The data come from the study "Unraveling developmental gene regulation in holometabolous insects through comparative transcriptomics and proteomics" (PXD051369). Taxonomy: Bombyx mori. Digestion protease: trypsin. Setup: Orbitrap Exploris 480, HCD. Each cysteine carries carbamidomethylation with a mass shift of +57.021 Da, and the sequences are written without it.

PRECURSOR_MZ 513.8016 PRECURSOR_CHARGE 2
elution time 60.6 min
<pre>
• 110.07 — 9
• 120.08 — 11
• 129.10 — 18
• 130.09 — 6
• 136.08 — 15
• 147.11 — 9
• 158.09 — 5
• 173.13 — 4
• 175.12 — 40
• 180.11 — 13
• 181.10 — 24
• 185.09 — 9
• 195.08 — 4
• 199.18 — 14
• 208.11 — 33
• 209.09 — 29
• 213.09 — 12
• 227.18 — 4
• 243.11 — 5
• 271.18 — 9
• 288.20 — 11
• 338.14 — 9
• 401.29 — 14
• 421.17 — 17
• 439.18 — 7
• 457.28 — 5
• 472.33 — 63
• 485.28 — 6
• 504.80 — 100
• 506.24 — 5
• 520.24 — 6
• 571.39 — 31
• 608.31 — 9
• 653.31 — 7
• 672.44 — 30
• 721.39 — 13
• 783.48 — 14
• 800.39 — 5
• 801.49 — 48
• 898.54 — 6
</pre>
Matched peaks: 175.12 -> y1, 288.20 -> y2, 401.29 -> y3, 472.33 -> y4, 571.39 -> y5, 672.44 -> y6, 801.49 -> y7, 898.54 -> y8, 158.09 -> y1-17, 271.18 -> y2-17, 783.48 -> y7-18, 208.11 -> b2-18, 209.09 -> b2-17, 338.14 -> b3-17, 439.18 -> b4-17, 608.31 -> b6-18, 721.39 -> b7-18, 504.80 -> p-18^2+, 199.18 -> int. LI-28, 227.18 -> int. LI
Call: QPETVALIR (confident)
Molecular formula: C45H79N13O14
Monoisotopic mass: 1025.5869 Da
Bonds covered: 8 of 8